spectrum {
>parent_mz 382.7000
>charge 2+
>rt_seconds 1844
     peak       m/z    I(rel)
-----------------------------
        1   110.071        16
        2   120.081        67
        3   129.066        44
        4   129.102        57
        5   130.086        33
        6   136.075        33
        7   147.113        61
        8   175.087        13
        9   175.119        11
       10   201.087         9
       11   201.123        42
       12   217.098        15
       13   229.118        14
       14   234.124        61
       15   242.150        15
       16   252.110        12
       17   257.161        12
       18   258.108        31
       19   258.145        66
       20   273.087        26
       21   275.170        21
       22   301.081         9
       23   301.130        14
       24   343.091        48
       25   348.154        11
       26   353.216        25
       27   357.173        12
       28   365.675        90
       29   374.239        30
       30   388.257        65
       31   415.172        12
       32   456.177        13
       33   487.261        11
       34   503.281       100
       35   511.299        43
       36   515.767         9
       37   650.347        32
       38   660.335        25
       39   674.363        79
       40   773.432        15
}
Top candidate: NFDLQK
Probability: 0.99
Next best: none
Modifications: none; Elemental formula: C34H53N9O11; Mass error: -1.3 ppm; Matched intensity: 45%; Bond coverage: 5 of 5; Observed mass: 763.385 Da; Residues whose order the peaks leave open: none
Marked peaks: {"120.081": "imm. F", "129.102": "y1-H2O", "130.086": "y1-NH3", "147.113": "y1", "234.124": "a2", "257.161": "y2-H2O", "258.145": "y2-NH3", "275.170": "y2", "357.173": "internal DLQ", "388.257": "y3", "503.281": "y4", "650.347": "y5"}

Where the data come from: Source organism: Homo sapiens. The protein sample was treated with trypsin for digestion. Fragmentation was done with HCD.